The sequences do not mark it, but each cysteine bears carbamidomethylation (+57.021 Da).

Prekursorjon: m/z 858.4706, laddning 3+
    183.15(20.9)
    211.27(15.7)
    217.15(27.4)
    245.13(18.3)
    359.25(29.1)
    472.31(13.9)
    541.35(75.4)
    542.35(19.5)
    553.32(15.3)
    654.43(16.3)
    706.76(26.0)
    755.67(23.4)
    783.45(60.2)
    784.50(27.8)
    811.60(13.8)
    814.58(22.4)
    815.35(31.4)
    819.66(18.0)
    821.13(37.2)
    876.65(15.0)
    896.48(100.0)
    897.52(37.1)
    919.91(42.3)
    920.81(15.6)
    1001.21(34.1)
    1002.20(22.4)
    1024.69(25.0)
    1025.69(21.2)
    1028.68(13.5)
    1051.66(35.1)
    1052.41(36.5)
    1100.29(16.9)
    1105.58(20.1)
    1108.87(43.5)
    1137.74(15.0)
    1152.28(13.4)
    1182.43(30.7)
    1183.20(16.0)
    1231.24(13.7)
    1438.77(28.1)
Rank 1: LPFNTYSIQAGEDLKIEIPVIGR
Estimated confidence: 0.99
PTMs: none
Calculated mass: 2572.3901 Da
Precursor mass error: -0.0 ppm
Explained intensity: 65%
Bond coverage: 15 of 22
Taxon: Homo sapiens
Residues whose order the peaks leave open: S7-I8, G11-D13, P19-R23
Ions assigned:
    183.15(20.9) = a2
    211.27(15.7) = b2
    217.15(27.4) = unknown
    245.13(18.3) = unknown
    359.25(29.1) = unknown
    472.31(13.9) = b4
    541.35(75.4) = y5
    542.35(19.5) = y5+i
    553.32(15.3) = unknown
    654.43(16.3) = y6
    706.76(26.0) = unknown
    755.67(23.4) = y14²⁺
    783.45(60.2) = y7
    784.50(27.8) = y7+i
    811.60(13.8) = unknown
    814.58(22.4) = unknown
    815.35(31.4) = unknown
    819.66(18.0) = y15²⁺
    821.13(37.2) = y22³⁺
    876.65(15.0) = unknown
    896.48(100.0) = y8
    897.52(37.1) = y8+i
    919.91(42.3) = y17²⁺
    920.81(15.6) = unknown
    1001.21(34.1) = y18²⁺
    1002.20(22.4) = unknown
    1024.69(25.0) = y9
    1025.69(21.2) = unknown
    1028.68(13.5) = unknown
    1051.66(35.1) = y19²⁺
    1052.41(36.5) = unknown
    1100.29(16.9) = unknown
    1105.58(20.1) = unknown
    1108.87(43.5) = y20²⁺
    1137.74(15.0) = y10
    1152.28(13.4) = unknown
    1182.43(30.7) = y21²⁺
    1183.20(16.0) = unknown
    1231.24(13.7) = unknown
    1438.77(28.1) = y13

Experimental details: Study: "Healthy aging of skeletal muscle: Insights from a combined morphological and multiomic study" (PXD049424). The sample was obtained from Homo sapiens. Conditions of this sample: material: skeletal muscle biopsy; clinical group: healthy (no neuromuscular disorder); extract: whole tissue protein lysate, tryptic digest. Protease used: trypsin. Tandem mass spectra were obtained on Orbitrap Fusion Lumos by means of HCD fragmentation. Fragments were measured at unit resolution, so match them within 0.5 m/z.